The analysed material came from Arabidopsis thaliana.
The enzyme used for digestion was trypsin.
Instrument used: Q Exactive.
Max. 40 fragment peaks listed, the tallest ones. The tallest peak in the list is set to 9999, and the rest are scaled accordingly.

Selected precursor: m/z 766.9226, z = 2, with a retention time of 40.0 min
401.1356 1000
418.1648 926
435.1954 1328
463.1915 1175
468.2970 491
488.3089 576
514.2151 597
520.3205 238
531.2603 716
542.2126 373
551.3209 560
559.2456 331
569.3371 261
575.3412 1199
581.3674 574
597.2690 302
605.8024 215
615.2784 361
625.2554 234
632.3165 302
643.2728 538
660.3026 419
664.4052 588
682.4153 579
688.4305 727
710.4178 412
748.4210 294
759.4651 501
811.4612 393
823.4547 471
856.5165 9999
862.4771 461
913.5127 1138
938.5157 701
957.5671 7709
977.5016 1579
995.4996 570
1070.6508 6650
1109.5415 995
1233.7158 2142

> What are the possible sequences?
ANNYLTPALSVLEK [0.99]

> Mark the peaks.
- 488.31: y4+
- 575.34: y5+
- 688.43: y6+
- 759.47: y7+
- 856.52: y8+
- 957.57: y9+
- 1070.65: y10+
- 1233.72: y11+
- 463.19: b4+
- 660.30: b6-NH3+
- 581.37: internal-PALSVL

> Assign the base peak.
Peak at m/z 856.5165, assigned y8+: the last 8 residues (PALSVLEK), charge 1+.